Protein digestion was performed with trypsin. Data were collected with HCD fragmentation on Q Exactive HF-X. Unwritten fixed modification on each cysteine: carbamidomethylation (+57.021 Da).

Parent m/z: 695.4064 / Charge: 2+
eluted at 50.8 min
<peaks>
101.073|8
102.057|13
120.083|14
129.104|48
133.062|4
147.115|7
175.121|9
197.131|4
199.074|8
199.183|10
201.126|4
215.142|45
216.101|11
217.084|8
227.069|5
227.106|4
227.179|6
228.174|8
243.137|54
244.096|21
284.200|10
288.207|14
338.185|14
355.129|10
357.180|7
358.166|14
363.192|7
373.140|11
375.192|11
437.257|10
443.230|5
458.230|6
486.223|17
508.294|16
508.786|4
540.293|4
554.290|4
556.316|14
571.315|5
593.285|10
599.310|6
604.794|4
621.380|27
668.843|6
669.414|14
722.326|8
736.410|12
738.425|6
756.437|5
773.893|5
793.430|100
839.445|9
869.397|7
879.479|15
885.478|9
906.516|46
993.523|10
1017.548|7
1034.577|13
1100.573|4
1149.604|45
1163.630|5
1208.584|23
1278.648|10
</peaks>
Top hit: LLGINPLEHDIR
Conf.: probable
Modifications: none; Molecular formula: C62H104N18O18; Theoretical neutral mass: 1388.7776 Da; Error: +14.8 ppm; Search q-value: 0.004; Protein: Glycine--tRNA ligase alpha subunit (glyQ, A0AAW9JWU7); Neutral mass: 1388.798 Da; Order not fixed by the main ion series: P6-E8, H9-D10
Marked peaks: y1+ 175.121, y2+ 288.207, y4+ 540.293, y7+ 879.479, y8+ 993.523, y10+ 1163.630, b2+ 227.179, b3+ 284.200, a2+ 199.183, imm. E 102.057
Apparently also in the isolation window: IEDQLGDLAVYR [z=2] - b2+ 243.137, y2+ 338.185, b3+ 358.166, y3+ 437.257, b4+ 486.223, y4+ 508.294, b5+ 599.310, y5+ 621.380, y6+ 736.410, y7+ 793.430, y8+ 906.516, y9+ 1034.577, y10+ 1149.604, y11+ 1278.648